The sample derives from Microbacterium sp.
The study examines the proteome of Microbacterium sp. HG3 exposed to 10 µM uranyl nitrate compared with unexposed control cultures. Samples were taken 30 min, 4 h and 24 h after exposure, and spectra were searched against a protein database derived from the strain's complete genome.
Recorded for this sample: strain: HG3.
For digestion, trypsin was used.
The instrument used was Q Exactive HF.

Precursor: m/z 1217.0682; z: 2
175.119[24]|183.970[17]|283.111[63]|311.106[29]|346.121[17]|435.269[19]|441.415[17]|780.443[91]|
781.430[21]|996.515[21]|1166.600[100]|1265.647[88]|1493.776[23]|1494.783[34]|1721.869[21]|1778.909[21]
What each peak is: 175.119 y1, 435.269 y3, 780.443 y6, 1166.600 y10, 1265.647 y11, 1493.776 y13, 311.106 b2, 283.111 a2, 1494.783 y13 isotope
Peptide call: M(+15.99)YSEEGNLDIVGNNTPTFFLR
Estimated probability: 90%
PTMs: oxidation on M1; Formula: C107H161N27O36S; Precursor mass error: -4.1 ppm; Bonds covered: 7 of 20; Order taken from the database: M1-Y2, S3-L8, D9-I10, G12-T15, P16-F18, F19-L20